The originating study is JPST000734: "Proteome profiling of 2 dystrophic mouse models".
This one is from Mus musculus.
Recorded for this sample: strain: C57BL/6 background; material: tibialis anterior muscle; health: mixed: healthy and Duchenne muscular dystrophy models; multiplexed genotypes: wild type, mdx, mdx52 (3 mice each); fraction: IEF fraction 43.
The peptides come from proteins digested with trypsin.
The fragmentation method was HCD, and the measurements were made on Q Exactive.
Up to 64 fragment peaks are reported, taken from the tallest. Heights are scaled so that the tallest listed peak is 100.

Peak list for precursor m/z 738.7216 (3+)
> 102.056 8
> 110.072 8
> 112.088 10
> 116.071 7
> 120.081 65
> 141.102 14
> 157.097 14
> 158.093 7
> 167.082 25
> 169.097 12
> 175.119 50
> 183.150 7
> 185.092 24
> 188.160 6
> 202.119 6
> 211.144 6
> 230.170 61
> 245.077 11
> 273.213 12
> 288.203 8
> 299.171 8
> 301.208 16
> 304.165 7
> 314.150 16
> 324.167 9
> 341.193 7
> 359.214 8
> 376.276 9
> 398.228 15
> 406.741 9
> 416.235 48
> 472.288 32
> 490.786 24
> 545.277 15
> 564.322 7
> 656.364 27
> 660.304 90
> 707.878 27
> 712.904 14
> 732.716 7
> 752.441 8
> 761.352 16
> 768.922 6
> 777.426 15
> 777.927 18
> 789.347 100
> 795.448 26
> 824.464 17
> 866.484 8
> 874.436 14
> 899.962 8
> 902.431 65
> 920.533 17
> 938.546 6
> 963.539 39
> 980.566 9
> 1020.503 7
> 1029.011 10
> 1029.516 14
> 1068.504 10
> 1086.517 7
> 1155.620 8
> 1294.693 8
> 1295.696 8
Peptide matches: not identified
Precursor neutral mass: 2213.143 Da